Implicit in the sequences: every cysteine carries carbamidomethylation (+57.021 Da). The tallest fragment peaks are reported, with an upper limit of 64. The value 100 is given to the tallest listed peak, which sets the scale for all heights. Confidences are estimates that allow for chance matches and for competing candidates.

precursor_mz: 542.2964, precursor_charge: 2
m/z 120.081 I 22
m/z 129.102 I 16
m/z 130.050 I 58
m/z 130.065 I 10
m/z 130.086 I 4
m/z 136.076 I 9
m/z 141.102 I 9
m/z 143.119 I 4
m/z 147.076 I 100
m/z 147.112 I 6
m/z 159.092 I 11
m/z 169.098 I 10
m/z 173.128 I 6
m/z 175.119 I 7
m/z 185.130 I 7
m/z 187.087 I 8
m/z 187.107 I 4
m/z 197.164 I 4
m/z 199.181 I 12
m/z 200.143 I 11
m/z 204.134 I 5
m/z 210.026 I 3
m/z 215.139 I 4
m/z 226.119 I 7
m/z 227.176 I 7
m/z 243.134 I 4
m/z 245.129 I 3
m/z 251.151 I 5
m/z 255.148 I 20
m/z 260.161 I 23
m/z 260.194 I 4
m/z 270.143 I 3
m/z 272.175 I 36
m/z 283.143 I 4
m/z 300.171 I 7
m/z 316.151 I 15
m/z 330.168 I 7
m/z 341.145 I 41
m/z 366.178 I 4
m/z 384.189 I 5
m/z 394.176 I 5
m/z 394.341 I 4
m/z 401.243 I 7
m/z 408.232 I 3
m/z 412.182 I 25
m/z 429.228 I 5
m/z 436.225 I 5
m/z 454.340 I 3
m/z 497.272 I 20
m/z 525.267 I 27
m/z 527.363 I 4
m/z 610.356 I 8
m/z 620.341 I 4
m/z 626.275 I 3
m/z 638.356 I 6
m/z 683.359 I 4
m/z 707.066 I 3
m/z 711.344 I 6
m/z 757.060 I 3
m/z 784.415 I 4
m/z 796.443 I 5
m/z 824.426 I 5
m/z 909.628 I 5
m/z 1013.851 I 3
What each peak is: y1 (147.08), y1-17 (130.05), PAGD internal (341.15), a2 (272.18), PAGDAL internal (525.27), PAGDA internal (412.18), y2 (260.16), Imm-W (159.09), b2 (300.17), PAG internal (226.12), b7 (711.34), b8 (824.43), y2-17 (243.13), y8 (784.42)
Call: WLPAGDALLQ
Confidence in the match: low, 60%
Could also be: none in contention
Neutral mass: 1082.578 Da

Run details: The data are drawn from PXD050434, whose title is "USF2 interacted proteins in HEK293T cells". The specimen is from Homo sapiens. Sample conditions: strain: HEK293T; material: cells; genotype: overexpression of GFP-USF2; treatment: GFP-Trap pull-down (bait GFP-USF2); extract: GFP-Trap eluate. Enzymatic digestion was performed using trypsin. Acquired on Orbitrap Exploris 240 with HCD.